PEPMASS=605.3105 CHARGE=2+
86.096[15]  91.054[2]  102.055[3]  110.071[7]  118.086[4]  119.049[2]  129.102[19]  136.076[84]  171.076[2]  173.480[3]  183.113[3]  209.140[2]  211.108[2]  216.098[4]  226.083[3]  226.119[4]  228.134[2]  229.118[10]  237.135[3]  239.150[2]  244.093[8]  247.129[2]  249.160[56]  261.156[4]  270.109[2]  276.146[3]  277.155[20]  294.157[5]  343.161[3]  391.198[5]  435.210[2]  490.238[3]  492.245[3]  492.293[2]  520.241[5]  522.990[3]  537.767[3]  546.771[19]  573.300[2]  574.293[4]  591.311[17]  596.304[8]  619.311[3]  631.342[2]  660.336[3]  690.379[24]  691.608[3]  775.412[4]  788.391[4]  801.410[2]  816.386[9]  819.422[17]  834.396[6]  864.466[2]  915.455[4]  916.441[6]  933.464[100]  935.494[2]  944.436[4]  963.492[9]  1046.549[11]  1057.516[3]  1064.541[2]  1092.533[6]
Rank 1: YLNEVRSTEV
Conf.: confident
Formula: C52H84N14O19
Error: +2.3 ppm
Backbone bonds with an ion: 8 of 9
Measured neutral mass: 1208.606 Da
Residues the ladder does not order: S7-T8
Annotated peaks:
933.464 → y8
136.076 → Imm-Y
249.160 → a2
690.379 → y6
277.155 → b2
546.771 → b9^2+
591.311 → y5
819.422 → y7
86.096 → Imm-L/I
1046.549 → y9
229.118 → y2-H2O
963.492 → b8
244.093 → internal NE
596.304 → parent-H2O^2+
1092.533 → b9
916.441 → y8-NH3
520.241 → b4
391.198 → b3
775.412 → b6
915.455 → y8-H2O
118.086 → y1
216.098 → internal NE-CO
343.161 → internal NEV
537.767 → b9-H2O^2+
619.311 → b5
102.055 → Imm-E
492.245 → a4
226.083 → internal NE-H2O
935.494 → a8
573.300 → y5-H2O
228.134 → internal LN
1064.541 → a9
247.129 → y2
801.410 → y7-H2O
435.210 → y4

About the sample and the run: Sample organism: Homo sapiens. Conditions of this sample: run type: fraction series; strain: SK-N-MC expressing HLA-A*02:01; material: cells; health: Ewing sarcoma; treatment: interferon gamma; dose: 100 IU/mL; time: 24 h; extract: HLA class I peptides (bb7.2 immunoprecipitation); fraction: 4. Was there a digestion step? No, the peptides were measured without protease treatment. These are HCD spectra acquired on Orbitrap Fusion.